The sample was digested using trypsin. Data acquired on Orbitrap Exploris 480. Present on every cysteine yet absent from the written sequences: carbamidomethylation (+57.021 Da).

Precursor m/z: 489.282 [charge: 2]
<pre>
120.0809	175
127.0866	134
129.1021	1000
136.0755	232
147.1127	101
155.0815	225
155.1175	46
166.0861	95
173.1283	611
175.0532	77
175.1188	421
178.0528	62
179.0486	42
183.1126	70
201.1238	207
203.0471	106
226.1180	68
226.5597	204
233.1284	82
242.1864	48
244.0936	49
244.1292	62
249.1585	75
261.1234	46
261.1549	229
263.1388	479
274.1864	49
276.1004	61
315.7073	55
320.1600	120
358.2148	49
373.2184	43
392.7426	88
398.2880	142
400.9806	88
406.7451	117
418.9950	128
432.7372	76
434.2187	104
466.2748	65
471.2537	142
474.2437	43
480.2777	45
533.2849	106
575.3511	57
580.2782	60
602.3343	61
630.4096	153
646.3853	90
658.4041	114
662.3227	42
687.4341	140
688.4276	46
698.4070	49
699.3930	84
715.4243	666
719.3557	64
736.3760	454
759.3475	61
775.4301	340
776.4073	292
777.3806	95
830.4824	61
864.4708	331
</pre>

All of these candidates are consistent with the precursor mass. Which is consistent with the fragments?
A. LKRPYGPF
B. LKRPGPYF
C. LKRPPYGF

A, namely LKRPYGPF. Ion types: b and y; matched: 13 for A, 8 for B and 8 for C.

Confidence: 98%
Assigned peaks:
m/z 166.09: y1
m/z 263.14: y2
m/z 320.16: y3
m/z 580.28: y5
m/z 736.38: y6
m/z 864.47: y7
m/z 432.74: y7(2+)
m/z 242.19: b2
m/z 398.29: b3
m/z 658.40: b5
m/z 715.42: b6
m/z 358.21: b6(2+)
m/z 406.75: b7(2+)
m/z 719.36: y6-NH3
m/z 630.41: a5
m/z 687.43: a6
m/z 480.28: parent-H2O(2+)
m/z 474.24: int RPYG
m/z 120.08: imm(F)
m/z 136.08: imm(Y)